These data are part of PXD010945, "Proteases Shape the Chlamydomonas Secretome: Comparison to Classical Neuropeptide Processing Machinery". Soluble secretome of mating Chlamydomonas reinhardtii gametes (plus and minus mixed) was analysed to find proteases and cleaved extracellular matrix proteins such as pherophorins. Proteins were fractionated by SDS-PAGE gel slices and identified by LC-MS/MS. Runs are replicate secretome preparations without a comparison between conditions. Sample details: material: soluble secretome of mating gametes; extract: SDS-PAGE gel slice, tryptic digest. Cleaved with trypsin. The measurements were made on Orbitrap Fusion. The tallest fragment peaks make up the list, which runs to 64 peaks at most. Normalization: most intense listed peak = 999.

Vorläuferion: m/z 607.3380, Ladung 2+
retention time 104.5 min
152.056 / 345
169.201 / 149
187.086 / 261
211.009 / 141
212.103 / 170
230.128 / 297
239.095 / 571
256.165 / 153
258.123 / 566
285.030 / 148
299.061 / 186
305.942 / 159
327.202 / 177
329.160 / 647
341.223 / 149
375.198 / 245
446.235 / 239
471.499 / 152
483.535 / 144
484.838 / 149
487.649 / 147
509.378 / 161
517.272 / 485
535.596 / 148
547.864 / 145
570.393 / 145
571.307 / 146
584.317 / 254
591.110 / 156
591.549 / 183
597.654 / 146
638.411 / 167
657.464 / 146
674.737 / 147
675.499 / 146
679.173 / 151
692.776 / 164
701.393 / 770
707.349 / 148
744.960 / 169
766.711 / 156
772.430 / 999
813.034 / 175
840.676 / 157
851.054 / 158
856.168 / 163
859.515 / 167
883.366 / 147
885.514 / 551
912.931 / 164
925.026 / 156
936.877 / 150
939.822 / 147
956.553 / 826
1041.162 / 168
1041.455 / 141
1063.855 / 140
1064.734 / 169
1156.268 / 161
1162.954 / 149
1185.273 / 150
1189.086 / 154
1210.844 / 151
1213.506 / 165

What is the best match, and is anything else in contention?
AWALAALAAAER
Estimated confidence: high, 99%

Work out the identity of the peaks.
mz,ion
230.13,a2+
256.17,internal-ALA
258.12,b2+
327.20,internal-ALAA
329.16,b3+
375.20,y3+
446.24,y4+
517.27,y5+
584.32,b6+
701.39,y7+
772.43,y8+
885.51,y9+
956.55,y10+

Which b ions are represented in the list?
b2, b3 and b6.

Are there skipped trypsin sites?
There are none.